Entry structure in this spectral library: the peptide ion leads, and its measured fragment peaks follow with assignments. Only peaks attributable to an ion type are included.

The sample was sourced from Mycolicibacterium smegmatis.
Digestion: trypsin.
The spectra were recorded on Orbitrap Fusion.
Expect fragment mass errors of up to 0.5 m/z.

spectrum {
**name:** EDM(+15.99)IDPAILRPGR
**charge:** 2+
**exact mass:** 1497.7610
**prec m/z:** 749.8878
175.13(4.47) <y1+>
329.29(3.27) <y3+>
374.06(4.63) <b3-H2O+>
392.13(2.67) <b3+>
440.43(100.00) <y8++>
685.42(2.23) <y12++>
694.60(2.11) <y6-NH3+>
740.93(3.78) <precursor-H2O++>
862.45(3.20) <y8-NH3+>
863.43(1.67) <y8-NH3+ isotope>
879.59(6.57) <y8+>
977.64(2.39) <y9-NH3+>
}
Match probability: 0.99

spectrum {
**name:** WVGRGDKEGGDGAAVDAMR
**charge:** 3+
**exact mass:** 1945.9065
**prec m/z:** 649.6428
159.12(62.05) <imm. W>
175.15(59.03) <y1+>
258.18(100.00) <a2+>
286.20(25.05) <b2+>
377.32(95.94) <y3+>
464.94(39.65) <b8++ or y14+++>
492.28(42.47) <y4+>
579.44(28.44) <b11++>
591.41(38.89) <y5+>
643.54(23.86) <b13++>
662.41(71.51) <y6+>
663.41(20.97) <y6+ isotope>
671.34(30.57) <b6+>
786.13(18.34) <b16++>
790.46(74.00) <y8+>
799.54(25.41) <b7+>
822.70(20.17) <y17-H2O++>
831.72(69.84) <y17++>
881.03(42.16) <y18++>
905.50(34.08) <y9+>
962.60(23.39) <y10+>
1019.47(21.73) <y11+>
1020.34(12.30) <y11+ isotope>
}
Match probability: 0.99

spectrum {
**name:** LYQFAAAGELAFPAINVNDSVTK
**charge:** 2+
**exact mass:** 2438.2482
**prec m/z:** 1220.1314
129.14(12.06) <y1-H2O+>
136.08(19.49) <imm. Y>
248.18(17.38) <y2+>
249.17(18.96) <a2+>
277.15(17.36) <b2+>
330.20(12.12) <y3-NH3+>
347.25(22.83) <y3+>
405.28(32.23) <b3+>
434.26(23.56) <y4+>
623.36(12.04) <b5+>
663.42(30.79) <y6+>
694.44(15.43) <b6+>
762.49(19.04) <y7+>
876.54(32.50) <y8+>
951.49(10.77) <b9+>
989.53(13.85) <y9+>
1157.66(100.00) <y11+>
1158.62(31.64) <y11+ isotope>
1304.75(36.82) <y12+>
1375.81(15.26) <y13+>
}
Match probability: 0.99

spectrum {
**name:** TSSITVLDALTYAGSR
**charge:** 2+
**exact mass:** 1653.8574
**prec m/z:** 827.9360
175.19(20.23) <y1+>
258.20(100.00) <b3-H2O+>
276.10(16.27) <b3+>
371.20(26.46) <b4-H2O+>
472.34(22.30) <b5-H2O+>
553.20(24.84) <y5+>
654.34(34.06) <y6+>
767.43(25.88) <y7+>
838.45(49.07) <y8+>
953.52(62.99) <y9+>
1066.56(92.33) <y10+>
1067.50(31.13) <y10+ isotope>
1165.65(48.66) <y11+>
1266.72(39.72) <y12+>
1267.77(22.29) <y12+ isotope>
}
Match probability: 0.99

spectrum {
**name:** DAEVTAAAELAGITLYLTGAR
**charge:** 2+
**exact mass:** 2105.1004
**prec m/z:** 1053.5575
136.07(28.58) <imm. Y>
159.02(47.64) <a2+>
175.13(41.87) <y1+>
187.11(45.31) <b2+>
316.14(55.07) <b3+>
415.18(29.90) <b4+>
517.20(36.10) <y5+>
569.27(39.04) <b6-H2O+>
658.36(30.36) <b7+>
680.44(26.88) <y6+>
858.45(28.06) <b9+>
894.47(45.16) <y8+>
1064.59(100.00) <y10+>
1135.60(46.94) <y11+>
1248.76(64.45) <y12+>
}
Match probability: 0.99